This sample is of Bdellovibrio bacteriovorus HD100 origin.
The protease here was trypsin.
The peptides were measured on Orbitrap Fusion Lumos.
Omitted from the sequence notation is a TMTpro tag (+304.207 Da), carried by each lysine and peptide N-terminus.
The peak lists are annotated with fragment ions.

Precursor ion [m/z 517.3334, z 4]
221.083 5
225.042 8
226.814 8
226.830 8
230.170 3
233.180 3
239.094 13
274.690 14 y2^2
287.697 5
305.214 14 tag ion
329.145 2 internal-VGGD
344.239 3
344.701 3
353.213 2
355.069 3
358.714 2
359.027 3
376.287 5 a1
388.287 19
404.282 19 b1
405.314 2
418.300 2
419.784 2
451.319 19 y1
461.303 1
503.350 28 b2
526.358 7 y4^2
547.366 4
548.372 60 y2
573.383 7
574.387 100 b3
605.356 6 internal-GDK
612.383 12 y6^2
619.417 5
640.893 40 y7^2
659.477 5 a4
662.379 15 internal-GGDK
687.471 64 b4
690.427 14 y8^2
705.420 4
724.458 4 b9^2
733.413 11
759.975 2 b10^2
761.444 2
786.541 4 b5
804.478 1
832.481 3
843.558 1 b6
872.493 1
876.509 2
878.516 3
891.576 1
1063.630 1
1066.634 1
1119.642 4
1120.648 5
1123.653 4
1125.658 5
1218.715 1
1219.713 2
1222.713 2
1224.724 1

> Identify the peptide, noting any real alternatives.
1. VVAIVGGDKAPK: confident, 99%

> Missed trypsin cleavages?
1 (after K9).

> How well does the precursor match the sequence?
The m/z should be 517.3343 in theory, so the error is -1.7 ppm.

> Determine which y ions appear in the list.
y1, y2, y4, y6, y7 and y8.